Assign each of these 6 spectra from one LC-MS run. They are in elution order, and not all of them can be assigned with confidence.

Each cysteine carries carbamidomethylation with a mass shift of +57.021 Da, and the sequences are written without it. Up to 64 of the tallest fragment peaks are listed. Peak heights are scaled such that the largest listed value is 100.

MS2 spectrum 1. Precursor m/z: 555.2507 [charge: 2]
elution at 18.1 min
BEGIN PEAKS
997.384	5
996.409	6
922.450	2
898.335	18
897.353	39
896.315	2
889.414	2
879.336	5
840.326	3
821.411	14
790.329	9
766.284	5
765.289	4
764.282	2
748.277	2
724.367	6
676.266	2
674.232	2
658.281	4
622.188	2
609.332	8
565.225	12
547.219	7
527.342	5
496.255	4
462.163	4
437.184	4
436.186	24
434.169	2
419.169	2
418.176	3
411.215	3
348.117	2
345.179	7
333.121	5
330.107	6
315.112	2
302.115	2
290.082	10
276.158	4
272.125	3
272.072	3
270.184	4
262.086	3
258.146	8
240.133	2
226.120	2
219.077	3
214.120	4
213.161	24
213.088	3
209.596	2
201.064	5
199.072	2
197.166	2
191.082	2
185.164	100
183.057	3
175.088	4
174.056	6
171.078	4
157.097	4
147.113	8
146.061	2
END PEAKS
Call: IVGGW[Dioxidation]ECEK
Match confidence: 0.90
Other candidates: none close
Chemical formula: C47H72N12O17S; Precursor error: +0.8 ppm; Intensity explained: 64%; Bond coverage: 7 of 8; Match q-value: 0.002
Ions assigned: 147.113 (y1 +K), 276.158 (y2 +E), 436.186 (y3 +C), 565.225 (y4 +E), 840.326 (y6 +GW[Dioxidation]), 897.353 (y7 +G), 996.409 (y8 +V), 213.161 (b2 +IV), 270.184 (b3 +G), 258.146 (y2-H2O), 418.176 (y3-H2O), 419.169 (y3-NH3), 547.219 (y4-H2O), 765.289 (y5-H2O), 766.284 (y5-NH3), 879.336 (y7-H2O), 185.164 (a2), 157.097 (VG internal), 214.120 (VGG internal), 262.086 (EC-CO internal), 272.072 (EC-H2O internal), 290.082 (EC internal), 333.121 (GGW[Dioxidation] internal), 462.163 (GGW[Dioxidation]E internal)

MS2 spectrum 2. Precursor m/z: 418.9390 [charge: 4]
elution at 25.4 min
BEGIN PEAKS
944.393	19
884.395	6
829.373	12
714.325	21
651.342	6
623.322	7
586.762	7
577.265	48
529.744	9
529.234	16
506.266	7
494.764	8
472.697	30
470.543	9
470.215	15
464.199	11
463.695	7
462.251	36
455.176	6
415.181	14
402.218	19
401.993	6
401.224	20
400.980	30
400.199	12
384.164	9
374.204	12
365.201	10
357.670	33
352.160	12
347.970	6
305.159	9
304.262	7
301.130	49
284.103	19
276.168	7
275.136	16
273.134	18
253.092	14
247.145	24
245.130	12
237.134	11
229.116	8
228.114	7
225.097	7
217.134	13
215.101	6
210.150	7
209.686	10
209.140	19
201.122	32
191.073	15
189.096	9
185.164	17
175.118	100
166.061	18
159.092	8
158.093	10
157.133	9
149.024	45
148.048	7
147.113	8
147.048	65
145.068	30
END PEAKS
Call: not identified

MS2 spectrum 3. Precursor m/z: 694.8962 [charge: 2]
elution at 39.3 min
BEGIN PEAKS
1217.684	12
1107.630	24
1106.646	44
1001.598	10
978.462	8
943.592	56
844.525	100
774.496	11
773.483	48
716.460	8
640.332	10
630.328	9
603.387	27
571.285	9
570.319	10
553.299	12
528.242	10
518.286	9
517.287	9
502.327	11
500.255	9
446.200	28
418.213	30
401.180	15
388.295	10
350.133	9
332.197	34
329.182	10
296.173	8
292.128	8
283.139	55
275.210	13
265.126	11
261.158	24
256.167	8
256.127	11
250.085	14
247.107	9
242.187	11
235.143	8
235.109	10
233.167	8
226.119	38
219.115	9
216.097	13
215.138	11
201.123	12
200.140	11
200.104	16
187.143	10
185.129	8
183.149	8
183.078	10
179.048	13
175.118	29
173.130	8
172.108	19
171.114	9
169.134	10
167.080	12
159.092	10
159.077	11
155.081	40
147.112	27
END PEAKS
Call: GPQYVAGITNLKK
Match confidence: 0.99
Other candidates: none close
Chemical formula: C63H105N17O18; Precursor error: -3.2 ppm; Intensity explained: 55%; Bond coverage: 11 of 12; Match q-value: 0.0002; Specificity: one end was not made by the enzyme
Ions assigned: 147.112 (y1 +K), 275.210 (y2 +K), 388.295 (y3 +L), 502.327 (y4 +N), 603.387 (y5 +T), 716.460 (y6 +I), 773.483 (y7 +G), 844.525 (y8 +A), 943.592 (y9 +V), 1106.646 (y10 +Y), 155.081 (b2 +GP), 283.139 (b3 +Q), 446.200 (b4 +Y), 1217.684 (y11-NH3), 265.126 (b3-H2O), 528.242 (b5-NH3), 171.114 (VA internal), 187.143 (IT-CO internal), 215.138 (IT internal), 216.097 (TN internal), 226.119 (PQ internal), 242.187 (LK internal), 292.128 (QY internal), 329.182 (ITN internal)

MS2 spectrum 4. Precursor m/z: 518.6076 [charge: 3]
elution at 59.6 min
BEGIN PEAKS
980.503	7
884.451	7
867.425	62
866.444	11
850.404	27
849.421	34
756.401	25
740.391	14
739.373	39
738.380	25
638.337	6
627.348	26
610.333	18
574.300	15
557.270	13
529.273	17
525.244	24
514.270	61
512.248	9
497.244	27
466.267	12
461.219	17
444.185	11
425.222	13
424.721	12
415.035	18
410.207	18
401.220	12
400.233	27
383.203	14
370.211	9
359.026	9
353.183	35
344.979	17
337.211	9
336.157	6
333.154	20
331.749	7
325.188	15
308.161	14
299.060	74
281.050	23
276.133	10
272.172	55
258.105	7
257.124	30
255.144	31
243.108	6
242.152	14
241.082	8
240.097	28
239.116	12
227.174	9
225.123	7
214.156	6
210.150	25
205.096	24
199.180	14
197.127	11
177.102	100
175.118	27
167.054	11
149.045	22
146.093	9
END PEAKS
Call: GFQQLLQ[Ammonia-loss]ELNQPR
Match confidence: 0.70
Other candidates: something unlisted (confidence 0.30)
Ions assigned: 175.118 (y1 +R), 272.172 (y2 +P), 400.233 (y3 +Q), 514.270 (y4 +N), 627.348 (y5 +L), 756.401 (y6 +E), 867.425 (y7 +Q[Ammonia-loss]), 980.503 (y8 +L), 205.096 (b2 +GF), 333.154 (b3 +Q), 461.219 (b4 +Q), 574.300 (b5 +L), 255.144 (y2-NH3), 383.203 (y3-NH3), 497.244 (y4-NH3), 610.333 (y5-NH3), 738.380 (y6-H2O), 739.373 (y6-NH3), 849.421 (y7-H2O), 850.404 (y7-NH3), 425.222 (y7-H2O++), 740.391 (y12-NH3++), 444.185 (b4-NH3), 557.270 (b5-NH3), 177.102 (a2), 197.127 (LQ[Ammonia-loss]-CO internal), 199.180 (LL-CO internal), 225.123 (LQ[Ammonia-loss] internal), 227.174 (LL internal), 241.082 (Q[Ammonia-loss]E internal), 243.108 (NQ internal), 257.124 (QQ internal), 276.133 (FQ internal), 466.267 (QLLQ[Ammonia-loss] internal)

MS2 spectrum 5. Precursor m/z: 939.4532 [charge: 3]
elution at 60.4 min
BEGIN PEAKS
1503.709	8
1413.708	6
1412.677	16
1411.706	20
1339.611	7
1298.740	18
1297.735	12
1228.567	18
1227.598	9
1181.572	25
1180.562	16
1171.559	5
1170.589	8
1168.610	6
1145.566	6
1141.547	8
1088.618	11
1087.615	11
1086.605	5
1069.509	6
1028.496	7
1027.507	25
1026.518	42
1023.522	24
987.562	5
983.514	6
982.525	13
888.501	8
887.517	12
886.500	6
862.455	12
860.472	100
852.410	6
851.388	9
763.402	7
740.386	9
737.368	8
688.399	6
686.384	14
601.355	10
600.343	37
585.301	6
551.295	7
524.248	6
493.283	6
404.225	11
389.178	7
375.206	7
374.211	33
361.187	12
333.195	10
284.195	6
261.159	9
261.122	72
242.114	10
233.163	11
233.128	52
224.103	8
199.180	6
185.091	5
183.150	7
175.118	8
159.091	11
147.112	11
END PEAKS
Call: LLQEGQALEYVCPSGFYPYPVQTR as its M+1 isotope
Match confidence: 0.30
Other candidates: something unlisted (confidence 0.70)
Ions assigned: 175.118 (y1 +R), 404.225 (y3 +QT), 600.343 (y5 +PV), 763.402 (y6 +Y), 860.472 (y7 +P), 1023.522 (y8 +Y), 1170.589 (y9 +F), 1227.598 (y10 +G), 1411.706 (y12 +PS), 740.386 (b7), 982.525 (b9 +LE), 1145.566 (b10 +Y), 199.180 (a2), 224.103 (PSG-H2O internal), 242.114 (PSG internal), 389.178 (PSGF internal), 585.301 (PYPVQ internal)

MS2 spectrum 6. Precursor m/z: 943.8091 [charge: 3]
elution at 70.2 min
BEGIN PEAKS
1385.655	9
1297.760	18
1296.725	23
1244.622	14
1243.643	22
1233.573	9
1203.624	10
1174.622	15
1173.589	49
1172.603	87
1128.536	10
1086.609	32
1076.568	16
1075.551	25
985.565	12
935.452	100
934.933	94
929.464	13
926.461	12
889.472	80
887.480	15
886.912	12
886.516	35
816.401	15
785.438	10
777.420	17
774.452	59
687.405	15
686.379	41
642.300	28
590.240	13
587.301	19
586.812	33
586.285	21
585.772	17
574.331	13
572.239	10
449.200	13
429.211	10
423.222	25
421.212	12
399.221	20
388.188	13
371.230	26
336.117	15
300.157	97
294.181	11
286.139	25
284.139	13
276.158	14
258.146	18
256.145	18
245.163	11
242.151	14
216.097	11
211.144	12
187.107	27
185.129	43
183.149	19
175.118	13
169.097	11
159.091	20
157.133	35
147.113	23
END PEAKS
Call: unassigned

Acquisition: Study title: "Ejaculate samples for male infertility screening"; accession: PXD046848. Organism of origin: Homo sapiens. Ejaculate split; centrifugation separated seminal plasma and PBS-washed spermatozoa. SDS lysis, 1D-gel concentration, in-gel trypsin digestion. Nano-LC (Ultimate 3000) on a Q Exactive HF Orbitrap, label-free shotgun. Sample conditions: material: whole ejaculate; clinical group: healthy normozoospermic fertile. The digestion used trypsin. The mass spectrometer used for acquisition was Q Exactive HF.